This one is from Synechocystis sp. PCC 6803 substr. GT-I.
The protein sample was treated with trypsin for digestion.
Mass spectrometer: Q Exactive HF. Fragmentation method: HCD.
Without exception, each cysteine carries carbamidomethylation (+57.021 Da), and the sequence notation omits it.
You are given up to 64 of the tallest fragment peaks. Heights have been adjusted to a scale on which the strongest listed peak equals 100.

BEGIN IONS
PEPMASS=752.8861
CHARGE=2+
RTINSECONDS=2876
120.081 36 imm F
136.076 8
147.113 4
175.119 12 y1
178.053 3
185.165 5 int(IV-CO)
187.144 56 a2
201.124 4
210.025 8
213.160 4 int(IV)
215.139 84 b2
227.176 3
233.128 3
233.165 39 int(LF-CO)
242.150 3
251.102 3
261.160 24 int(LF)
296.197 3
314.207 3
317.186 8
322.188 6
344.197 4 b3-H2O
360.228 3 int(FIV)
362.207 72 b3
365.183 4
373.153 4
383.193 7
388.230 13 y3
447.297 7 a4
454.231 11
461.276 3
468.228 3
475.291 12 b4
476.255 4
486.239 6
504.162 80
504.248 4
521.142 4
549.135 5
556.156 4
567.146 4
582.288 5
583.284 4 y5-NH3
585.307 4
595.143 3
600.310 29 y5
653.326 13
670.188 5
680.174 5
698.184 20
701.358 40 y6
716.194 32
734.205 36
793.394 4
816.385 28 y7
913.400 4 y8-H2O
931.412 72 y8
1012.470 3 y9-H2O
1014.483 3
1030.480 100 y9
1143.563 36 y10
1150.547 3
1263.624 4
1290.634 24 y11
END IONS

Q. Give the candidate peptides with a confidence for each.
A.
1. TLFIVDDTPDNVR, 99%

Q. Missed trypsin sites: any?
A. It has none.

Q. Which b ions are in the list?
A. b2, b3 and b4.

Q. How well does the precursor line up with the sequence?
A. The calculated m/z equals 752.8857; accordingly, the error equals +0.5 ppm.